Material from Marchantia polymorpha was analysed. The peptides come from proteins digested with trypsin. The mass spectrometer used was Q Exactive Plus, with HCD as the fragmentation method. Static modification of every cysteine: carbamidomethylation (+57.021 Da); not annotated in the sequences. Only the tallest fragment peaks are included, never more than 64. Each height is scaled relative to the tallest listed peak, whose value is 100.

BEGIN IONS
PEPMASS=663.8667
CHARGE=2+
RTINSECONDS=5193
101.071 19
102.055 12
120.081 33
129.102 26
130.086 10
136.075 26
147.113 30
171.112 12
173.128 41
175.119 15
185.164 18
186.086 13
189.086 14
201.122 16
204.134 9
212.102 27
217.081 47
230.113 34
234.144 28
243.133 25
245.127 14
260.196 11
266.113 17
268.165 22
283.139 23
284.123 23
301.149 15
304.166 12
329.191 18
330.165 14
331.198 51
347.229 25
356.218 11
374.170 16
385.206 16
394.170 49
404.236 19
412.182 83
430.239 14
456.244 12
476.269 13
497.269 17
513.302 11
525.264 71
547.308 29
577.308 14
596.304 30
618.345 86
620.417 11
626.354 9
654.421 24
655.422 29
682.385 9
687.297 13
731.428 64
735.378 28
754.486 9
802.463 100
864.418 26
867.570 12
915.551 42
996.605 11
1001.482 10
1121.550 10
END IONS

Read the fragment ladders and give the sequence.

At charge 2+, a precursor m/z of 663.8667 gives a neutral mass of 1325.719 Da.

y series, C-terminal end first, starting from the mass of water plus a proton (19.018):
y1 147.113: +128.095 = K
y2 234.144: +87.031 = S
y3 347.229: +113.085 = L/I
y4 476.269: +129.040 = E
y5 547.308: +71.039 = A
y6 618.345: +71.037 = A
y7 731.428: +113.083 = L/I
y8 802.463: +71.035 = A
y9 915.551: +113.088 = L/I
Remainder from the last y ion to MH+: 411.18 = a gap of unknown composition

b series, read from the N-terminus, starting from a proton (1.007):
b? 284.123: +283.116 = a gap that could be P + W
b? 412.182: +128.059 = Q
b? 525.264: +113.082 = L/I
b? 596.304: +71.040 = A

What the steps support is <283.116>QLALAAELSK; they leave the rest open. L stands for leucine or isoleucine, which have the same mass.

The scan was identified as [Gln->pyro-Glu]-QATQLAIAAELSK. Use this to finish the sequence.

283.116 = [Gln->pyro-Glu]-QAT (calculated 283.117)
Total: 1325.719 Da calculated, 1325.719 Da from the precursor.

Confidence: high
Assignments:
m/z 802.463: y8
m/z 618.345: y6
m/z 412.182: b4
m/z 525.264: b5
m/z 731.428: y7
m/z 394.170: b4-H2O
m/z 915.551: y9
m/z 173.128: LS-CO internal
m/z 230.113: TQ internal
m/z 147.113: y1
m/z 596.304: b6
m/z 547.308: y5
m/z 234.144: y2
m/z 212.102: TQ-H2O internal
m/z 129.102: y1-H2O
m/z 347.229: y3
m/z 243.133: EL internal
m/z 284.123: b3
m/z 283.139: ATQ-H2O internal
m/z 101.071: Q immonium
m/z 266.113: b3-H2O
m/z 497.269: a5
m/z 201.122: LS internal
m/z 385.206: IAAE internal
m/z 301.149: ATQ internal
m/z 330.165: ELS internal
m/z 476.269: y4
m/z 102.055: E immonium
m/z 513.302: y10-H2O^2
m/z 130.086: y1-NH3